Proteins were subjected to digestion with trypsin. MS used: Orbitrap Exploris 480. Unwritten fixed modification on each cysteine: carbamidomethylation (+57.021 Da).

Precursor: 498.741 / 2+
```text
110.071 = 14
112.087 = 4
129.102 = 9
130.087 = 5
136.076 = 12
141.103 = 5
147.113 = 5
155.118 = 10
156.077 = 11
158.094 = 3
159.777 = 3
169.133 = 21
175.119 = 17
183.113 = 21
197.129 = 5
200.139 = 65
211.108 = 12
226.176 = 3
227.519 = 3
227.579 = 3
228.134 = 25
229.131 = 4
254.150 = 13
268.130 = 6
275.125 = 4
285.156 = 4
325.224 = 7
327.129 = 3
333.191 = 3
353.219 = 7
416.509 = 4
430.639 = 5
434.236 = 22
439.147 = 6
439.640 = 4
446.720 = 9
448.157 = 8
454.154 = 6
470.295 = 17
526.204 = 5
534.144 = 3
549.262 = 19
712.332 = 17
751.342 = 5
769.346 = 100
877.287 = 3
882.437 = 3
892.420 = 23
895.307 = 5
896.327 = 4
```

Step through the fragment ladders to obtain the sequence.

Given a precursor m/z of 498.741 and a charge of 2+, the neutral mass equals 995.467 Da.

y ions: C-terminus first, starting mass water plus a proton (19.018):
y1 175.119: +156.101 = R
y3 333.191: +158.072 = a gap (could be A + S, or G + T, in either order)
y4 434.236: +101.045 = T
y5 549.262: +115.026 = D
y6 712.332: +163.070 = Y
y7 769.346: +57.014 = G
y8 882.437: +113.091 = L/I
Final y -> MH+: 114.04 = N

The b series is read from the N-terminus and starts from a proton (1.007):
b2 228.134: +227.127 = a gap (could be A + R, or L/I + N, or Q + V, in either order)
b3 285.156: +57.022 = G

What the steps support is NLGYDT[158.072 Da]R; they leave the rest open. Leu and Ile weigh the same, so both are written L.

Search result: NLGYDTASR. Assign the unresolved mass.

- AS: calculated 158.069, observed 158.072
Whole peptide: calculated 995.467 Da, measured 995.467.

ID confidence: 99%
Fragment annotation: [(112.087, "immonium R-NH3"), (136.076, "immonium Y"), (158.094, "y1-NH3"), (175.119, "y1"), (200.139, "a2"), (211.108, "b2-NH3"), (228.134, "b2"), (268.130, "b3-NH3"), (285.156, "b3"), (333.191, "y3"), (434.236, "y4"), (549.262, "y5"), (712.332, "y6"), (751.342, "y7-H2O"), (769.346, "y7"), (882.437, "y8")]